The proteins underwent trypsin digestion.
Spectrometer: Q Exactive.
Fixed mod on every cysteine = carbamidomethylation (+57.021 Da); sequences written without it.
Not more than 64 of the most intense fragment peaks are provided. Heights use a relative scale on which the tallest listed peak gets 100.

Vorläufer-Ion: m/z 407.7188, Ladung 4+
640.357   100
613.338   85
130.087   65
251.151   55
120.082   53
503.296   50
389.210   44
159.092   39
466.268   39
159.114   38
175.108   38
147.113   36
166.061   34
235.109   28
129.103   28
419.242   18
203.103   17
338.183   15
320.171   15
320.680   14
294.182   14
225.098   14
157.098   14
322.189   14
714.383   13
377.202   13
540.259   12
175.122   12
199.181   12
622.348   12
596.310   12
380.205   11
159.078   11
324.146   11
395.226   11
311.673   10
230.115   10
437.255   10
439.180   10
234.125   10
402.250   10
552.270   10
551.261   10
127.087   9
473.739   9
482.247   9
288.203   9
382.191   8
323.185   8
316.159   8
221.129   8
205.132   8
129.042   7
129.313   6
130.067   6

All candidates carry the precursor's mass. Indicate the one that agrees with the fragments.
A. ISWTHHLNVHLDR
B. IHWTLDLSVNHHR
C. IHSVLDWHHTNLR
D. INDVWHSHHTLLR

C: IHSVLDWHHTNLR. How many b and y ions match? 2 for A, 3 for B, 12 for C and 2 for D.

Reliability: secure
Ions assigned: 159.092 is Imm-W, 175.122 is y1, 251.151 is b2, 288.203 is y2, 311.673 is y5-18(2+), 320.171 is b3-18, 320.680 is y5(2+), 338.183 is b3, 380.205 is y6-18(2+), 389.210 is y6(2+), 402.250 is y3, 419.242 is b4-18, 437.255 is b4, 473.739 is y7-17(2+), 482.247 is y7(2+), 503.296 is y4, 596.310 is y9(2+), 622.348 is y5-18, 640.357 is y5